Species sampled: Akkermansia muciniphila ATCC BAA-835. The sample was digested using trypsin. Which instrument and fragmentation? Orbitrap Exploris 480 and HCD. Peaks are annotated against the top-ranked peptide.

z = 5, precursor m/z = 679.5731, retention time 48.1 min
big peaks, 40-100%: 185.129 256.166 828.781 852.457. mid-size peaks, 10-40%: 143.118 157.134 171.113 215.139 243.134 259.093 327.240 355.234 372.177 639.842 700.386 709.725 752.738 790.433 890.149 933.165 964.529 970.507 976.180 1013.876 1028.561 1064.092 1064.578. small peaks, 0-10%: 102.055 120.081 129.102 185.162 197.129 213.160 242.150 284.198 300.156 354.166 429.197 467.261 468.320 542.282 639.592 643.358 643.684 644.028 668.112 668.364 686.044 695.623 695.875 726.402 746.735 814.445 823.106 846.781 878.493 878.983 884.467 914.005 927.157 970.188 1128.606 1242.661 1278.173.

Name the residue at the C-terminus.
That is arginine (R).

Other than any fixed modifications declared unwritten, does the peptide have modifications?
No, nothing to report.

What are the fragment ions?
102.055 is imm(E), 143.118 is internal AV-CO, 157.134 is a2, 171.113 is internal AV, 185.129 is b2, 213.160 is internal VL, 215.139 is internal LE-CO, 242.150 is internal AAV, 243.134 is internal LE, 256.166 is b3, 259.093 is internal EE, 284.198 is internal AVL, 300.156 is internal IAD, 327.240 is a4, 354.166 is internal LEE-H2O, 355.234 is b4, 372.177 is internal LEE, 429.197 is internal EIAD, 467.261 is y12+++, 468.320 is b5, 643.358 is y17+++, 686.044 is y18+++, 700.386 is y12++, 709.725 is y19+++, 726.402 is b7, 752.738 is y20+++, 790.433 is y21+++, 814.445 is y14++, 828.781 is y22+++, 852.457 is y23+++, 878.493 is y15++, 890.149 is y24+++, 914.005 is y16++, 933.165 is y25+++, 964.529 is y17++, 970.507 is y8-H2O, 976.180 is y26+++, 1013.876 is y27+++, 1028.561 is y18++, 1064.092 is y19++, 1128.606 is y20++, 1242.661 is y22++, 1278.173 is y23++

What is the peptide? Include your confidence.
1. LAAVLEEIADLEAQTAKLDALRAEAEELKNR [near certain, 99%]

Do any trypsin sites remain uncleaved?
3 skipped, after K17, R22 and K29.

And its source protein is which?
Transposase IS3/IS911 family protein (Amuc_0127, B2ULS7), residues 90 to 120.